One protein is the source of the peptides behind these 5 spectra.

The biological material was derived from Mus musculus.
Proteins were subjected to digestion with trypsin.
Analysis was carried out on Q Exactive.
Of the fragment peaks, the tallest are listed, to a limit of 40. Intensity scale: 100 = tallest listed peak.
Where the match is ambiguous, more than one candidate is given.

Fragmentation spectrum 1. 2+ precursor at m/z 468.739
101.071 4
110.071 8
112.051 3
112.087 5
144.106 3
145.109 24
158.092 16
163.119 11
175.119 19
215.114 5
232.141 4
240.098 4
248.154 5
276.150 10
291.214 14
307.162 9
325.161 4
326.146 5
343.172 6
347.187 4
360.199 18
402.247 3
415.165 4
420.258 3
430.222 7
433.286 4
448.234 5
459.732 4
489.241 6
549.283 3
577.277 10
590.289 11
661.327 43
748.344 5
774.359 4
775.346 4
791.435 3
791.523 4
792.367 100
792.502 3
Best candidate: (itraq4)-MATEQGR - 0.99
Interpreted peaks: 175.119: y1, 232.141: y2, 360.199: y3, 489.241: y4, 590.289: y5, 661.327: y6, 276.150: b1, 347.187: b2, 448.234: b3, 577.277: b4, 158.092: y1-NH3, 215.114: y2-NH3, 343.172: y3-NH3, 430.222: b3-H2O, 248.154: a1, 549.283: a4, 459.732: prec-H2O^2, 101.071: imm Q, 112.087: imm R-NH3, 145.109: intact tag

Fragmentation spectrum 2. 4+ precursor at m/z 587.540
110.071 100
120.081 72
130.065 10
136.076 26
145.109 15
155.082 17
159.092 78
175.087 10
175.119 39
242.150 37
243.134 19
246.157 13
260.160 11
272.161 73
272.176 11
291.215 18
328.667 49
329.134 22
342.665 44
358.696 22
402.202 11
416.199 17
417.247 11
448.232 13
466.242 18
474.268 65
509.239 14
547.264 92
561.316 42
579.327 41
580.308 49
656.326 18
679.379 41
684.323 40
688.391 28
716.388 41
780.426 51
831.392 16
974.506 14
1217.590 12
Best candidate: (itraq4)-TWDHFWLNEGHTVYLER - 0.99
Interpreted peaks: 175.119: y1, 417.247: y3, 580.308: y4, 679.379: y5, 780.426: y6, 974.506: y8, 1217.590: y10, 246.157: b1, 547.264: b3, 684.323: b4, 342.665: b4^2, 831.392: b5, 416.199: b5^2, 509.239: b6^2, 656.326: a4, 243.134: internal-LE, 110.071: imm H, 120.081: imm F, 136.076: imm Y, 159.092: imm W, 145.109: intact tag

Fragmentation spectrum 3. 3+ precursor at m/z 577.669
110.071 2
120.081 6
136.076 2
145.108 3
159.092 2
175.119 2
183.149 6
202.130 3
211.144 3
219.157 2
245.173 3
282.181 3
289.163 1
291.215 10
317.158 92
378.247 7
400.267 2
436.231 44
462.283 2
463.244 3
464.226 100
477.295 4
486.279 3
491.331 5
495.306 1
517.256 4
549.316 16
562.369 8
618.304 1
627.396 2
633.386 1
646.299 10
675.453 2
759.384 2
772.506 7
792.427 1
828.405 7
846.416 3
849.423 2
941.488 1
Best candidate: (itraq4)-GSPMEISLPIALSK(itraq4) - 0.99
Interpreted peaks: 291.215: y1, 378.247: y2, 491.331: y3, 562.369: y4, 675.453: y5, 772.506: y6, 202.130: b1, 289.163: b2, 517.256: b4, 646.299: b5, 759.384: b6, 846.416: b7, 828.405: b7-H2O, 941.488: b8-H2O, 618.304: a5, 145.108: intact tag

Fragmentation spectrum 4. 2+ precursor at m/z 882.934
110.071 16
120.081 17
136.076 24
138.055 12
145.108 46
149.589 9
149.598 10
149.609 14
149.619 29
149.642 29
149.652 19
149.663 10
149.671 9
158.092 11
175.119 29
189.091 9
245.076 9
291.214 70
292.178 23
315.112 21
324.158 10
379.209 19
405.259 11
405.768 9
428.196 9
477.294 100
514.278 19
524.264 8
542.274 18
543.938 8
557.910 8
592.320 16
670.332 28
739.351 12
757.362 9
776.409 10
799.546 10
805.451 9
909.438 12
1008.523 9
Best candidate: (itraq4)-FSYQSVTTDDWK(itraq4) - 0.99
Interpreted peaks: 291.214: y1, 477.294: y2, 592.320: y3, 909.438: y6, 292.178: b1, 379.209: b2, 542.274: b3, 670.332: b4, 757.362: b5, 524.264: b3-H2O, 739.351: b5-H2O, 514.278: a3, 120.081: imm F, 136.076: imm Y, 145.108: intact tag

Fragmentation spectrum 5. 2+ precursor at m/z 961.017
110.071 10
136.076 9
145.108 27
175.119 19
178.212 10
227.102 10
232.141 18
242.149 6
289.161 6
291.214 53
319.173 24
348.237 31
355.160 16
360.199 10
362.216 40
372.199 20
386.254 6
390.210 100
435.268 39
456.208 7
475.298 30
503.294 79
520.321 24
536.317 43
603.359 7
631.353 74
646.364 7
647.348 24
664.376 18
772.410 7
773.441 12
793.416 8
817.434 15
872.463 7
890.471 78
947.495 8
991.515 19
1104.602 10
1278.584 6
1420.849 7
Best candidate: (itraq4)-SSALQWLTPEQTSGK(itraq4) - 0.99
Interpreted peaks: 291.214: y1, 348.237: y2, 435.268: y3, 536.317: y4, 664.376: y5, 793.416: y6, 890.471: y7, 991.515: y8, 1104.602: y9, 232.141: b1, 319.173: b2, 390.210: b3, 503.294: b4, 631.353: b5, 817.434: b6, 646.364: y5-H2O, 647.348: y5-NH3, 872.463: y7-H2O, 372.199: b3-H2O, 362.216: a3, 475.298: a4, 603.359: a5, 227.102: internal-PE, 242.149: internal-LQ, 355.160: internal-PEQ, 456.208: internal-TPEQ, 145.108: intact tag

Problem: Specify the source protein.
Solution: Leukotriene A-4 hydrolase (Lta4h, P24527).

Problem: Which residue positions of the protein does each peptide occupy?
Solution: GSPMEISLPIALSK (84-97), SSALQWLTPEQTSGK (113-127), TWDHFWLNEGHTVYLER (311-327), FSYQSVTTDDWK (415-426), MATEQGR (558-564).

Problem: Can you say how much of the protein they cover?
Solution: Covered: 65 of 611 residues = 11%.